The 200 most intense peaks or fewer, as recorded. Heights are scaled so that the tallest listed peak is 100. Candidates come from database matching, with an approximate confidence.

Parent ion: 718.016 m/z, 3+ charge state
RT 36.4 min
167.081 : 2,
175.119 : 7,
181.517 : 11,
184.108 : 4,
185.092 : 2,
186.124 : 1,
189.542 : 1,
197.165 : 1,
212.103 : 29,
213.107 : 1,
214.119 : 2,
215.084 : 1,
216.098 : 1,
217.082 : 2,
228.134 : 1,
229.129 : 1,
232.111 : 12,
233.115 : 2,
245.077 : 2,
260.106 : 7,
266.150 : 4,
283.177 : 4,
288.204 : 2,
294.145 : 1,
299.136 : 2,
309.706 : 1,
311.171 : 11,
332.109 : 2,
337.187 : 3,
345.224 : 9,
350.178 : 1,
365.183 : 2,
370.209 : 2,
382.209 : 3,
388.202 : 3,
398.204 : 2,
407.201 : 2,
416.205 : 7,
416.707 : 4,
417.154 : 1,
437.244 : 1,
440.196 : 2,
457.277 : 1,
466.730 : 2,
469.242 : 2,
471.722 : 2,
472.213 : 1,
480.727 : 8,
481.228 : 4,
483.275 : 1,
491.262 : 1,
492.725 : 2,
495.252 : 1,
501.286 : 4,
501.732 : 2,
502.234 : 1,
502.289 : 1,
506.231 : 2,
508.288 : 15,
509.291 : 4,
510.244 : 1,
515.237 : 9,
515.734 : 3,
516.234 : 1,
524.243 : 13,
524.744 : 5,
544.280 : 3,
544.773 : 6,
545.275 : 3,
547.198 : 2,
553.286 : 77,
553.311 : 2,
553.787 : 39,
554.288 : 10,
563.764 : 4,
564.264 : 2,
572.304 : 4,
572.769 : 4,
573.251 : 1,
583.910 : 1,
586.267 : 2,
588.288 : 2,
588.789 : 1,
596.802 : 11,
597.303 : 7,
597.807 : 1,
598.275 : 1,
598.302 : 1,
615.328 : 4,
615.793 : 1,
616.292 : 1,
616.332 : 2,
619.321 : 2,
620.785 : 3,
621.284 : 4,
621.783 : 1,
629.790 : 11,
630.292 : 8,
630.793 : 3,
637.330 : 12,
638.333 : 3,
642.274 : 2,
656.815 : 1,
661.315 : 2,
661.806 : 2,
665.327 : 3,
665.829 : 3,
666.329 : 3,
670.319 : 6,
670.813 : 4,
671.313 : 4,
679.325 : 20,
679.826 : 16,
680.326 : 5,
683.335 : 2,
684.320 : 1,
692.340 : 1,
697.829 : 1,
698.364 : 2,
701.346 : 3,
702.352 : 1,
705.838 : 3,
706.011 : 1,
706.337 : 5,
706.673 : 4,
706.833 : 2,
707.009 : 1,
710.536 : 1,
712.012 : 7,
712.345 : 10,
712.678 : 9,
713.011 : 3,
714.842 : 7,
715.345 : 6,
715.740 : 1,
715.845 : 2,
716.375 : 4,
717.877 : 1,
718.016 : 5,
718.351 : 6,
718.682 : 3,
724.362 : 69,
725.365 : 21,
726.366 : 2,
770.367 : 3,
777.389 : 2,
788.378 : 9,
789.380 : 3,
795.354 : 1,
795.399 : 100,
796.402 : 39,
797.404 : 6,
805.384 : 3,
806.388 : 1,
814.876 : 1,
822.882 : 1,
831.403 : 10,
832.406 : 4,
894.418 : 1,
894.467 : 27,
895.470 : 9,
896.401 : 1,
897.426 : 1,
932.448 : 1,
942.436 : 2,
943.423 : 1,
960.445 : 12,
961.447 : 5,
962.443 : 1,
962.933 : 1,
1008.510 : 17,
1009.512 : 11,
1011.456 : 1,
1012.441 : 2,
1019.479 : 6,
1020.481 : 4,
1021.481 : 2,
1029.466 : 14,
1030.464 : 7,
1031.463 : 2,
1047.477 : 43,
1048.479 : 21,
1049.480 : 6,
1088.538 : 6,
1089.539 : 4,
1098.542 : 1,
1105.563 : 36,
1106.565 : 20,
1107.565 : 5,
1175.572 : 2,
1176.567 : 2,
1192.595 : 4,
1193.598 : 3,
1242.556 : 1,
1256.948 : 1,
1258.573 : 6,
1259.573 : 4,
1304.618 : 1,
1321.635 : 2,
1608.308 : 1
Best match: C[Carbamidomethyl]VKLNTDESPNVASEYGIR (very strong, 99%)
PTMs: carbamidomethylation on C1
Chemical formula: C90H146N26O33S
Explained intensity: 89%
Protein match: Thioredoxin M-type, chloroplastic (TRXM, P23400)
Position in protein: 87-105
Neutral mass: 2151.026 Da
Order not shown by the fragments: C1-V2
Fragment assignments:
y1 175.12
y2 288.20
y3 345.22
y4 508.29
y5 637.33
y6 724.36
y7 795.40
y7^2+ 398.20
y8 894.47
y9 1008.51
y10 1105.56
y10^2+ 553.29
y11 1192.60
y11^2+ 596.80
y12 1321.64
b2 260.11
b3 388.20
b4 501.29
b5 615.33
b6 716.38
b7 831.40
b7^2+ 416.21
b8 960.45
b8^2+ 480.73
b9 1047.48
b9^2+ 524.24
b10^2+ 572.77
b11 1258.57
b11^2+ 629.79
b12^2+ 679.33
b13^2+ 714.84
b15^2+ 822.88
y4-NH3 491.26
y5-H2O 619.32
y7-H2O 777.39
y10-NH3 1088.54
y10-H2O^2+ 544.28
y10-NH3^2+ 544.77
y11-NH3 1175.57
y11-NH3^2+ 588.29
y12-NH3 1304.62
b4-H2O 483.28
b6-H2O 698.36
b6-NH3^2+ 350.18
b7-H2O^2+ 407.20
b8-H2O 942.44
b8-NH3 943.42
b8-H2O^2+ 471.72
b8-NH3^2+ 472.21
b9-H2O 1029.47
b9-H2O^2+ 515.24
b10-H2O^2+ 563.76
b11-H2O^2+ 620.79
b12-H2O^2+ 670.32
b12-NH3^2+ 670.81
b13-H2O^2+ 705.84
b13-NH3^2+ 706.34
a2 232.11
a8 932.45
a9 1019.48
prec-H2O^3+ 712.01
prec-NH3^3+ 712.35
prec^3+ 718.02
internal-SP-H2O 167.08
internal-PN-CO 184.11
internal-SP 185.09
internal-NV-CO 186.12
internal-PN 212.10
internal-NV 214.12
internal-NT 216.10
internal-TD 217.08
internal-LN 228.13
internal-DE 245.08
internal-SPN 299.14
internal-PNV 311.17
internal-DES 332.11
internal-PNVA 382.21
internal-KLNT 457.28
internal-PNVAS 469.24
internal-PN 13C 213.11
a2 13C 233.12
b7^2+ 13C 416.71
b8^2+ 13C 481.23
b4 13C 502.29
y4 13C 509.29
b9-H2O^2+ 13C 515.73
b9-H2O^2+ 13C2 516.23
b9^2+ 13C 524.74
y10-NH3^2+ 13C 545.28
y10^2+ 13C 553.79
y10^2+ 13C2 554.29
b10-H2O^2+ 13C 564.26
y11-NH3^2+ 13C 588.79
y11^2+ 13C 597.30
y11^2+ 13C2 597.81
b5 13C 616.33
b11-H2O^2+ 13C 621.28
b11-H2O^2+ 13C2 621.78
b11^2+ 13C 630.29
b11^2+ 13C2 630.79
y5 13C 638.33
b12-NH3^2+ 13C 671.31
b12^2+ 13C 679.83
b12^2+ 13C2 680.33
b13-NH3^2+ 13C 706.83
prec-NH3^3+ 13C 712.68
prec-NH3^3+ 13C2 713.01
b13^2+ 13C 715.35
b13^2+ 13C2 715.85
prec^3+ 13C 718.35
prec^3+ 13C2 718.68
y6 13C 725.37
y6 13C2 726.37
y7 13C 796.40
y7 13C2 797.40
b7 13C 832.41
y8 13C 895.47
b8 13C 961.45
b8 13C2 962.44
y9 13C 1009.51
a9 13C 1020.48
a9 13C2 1021.48
b9-H2O 13C 1030.46
b9-H2O 13C2 1031.46
b9 13C 1048.48
b9 13C2 1049.48
y10-NH3 13C 1089.54
y10 13C 1106.57
y10 13C2 1107.57
y11-NH3 13C 1176.57
y11 13C 1193.60
b11 13C 1259.57

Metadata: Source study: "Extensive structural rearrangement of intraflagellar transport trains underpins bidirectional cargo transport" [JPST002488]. The sample comes from Chlamydomonas reinhardtii. The sample: strain: CC-4422 (dhc1b-3, mt+); genotype: dhc1b-3 temperature-sensitive dynein-2 heavy chain mutant; material: cilia; treatment: 34 °C for 10 hours, in situ DSSO cross-linking; medium: Tris-acetate-phosphate (TAP); extract: DSSO cross-linked peptides, size exclusion chromatography fraction; fraction: SEC C4. The digesting enzyme was trypsin. Measured on Orbitrap Eclipse.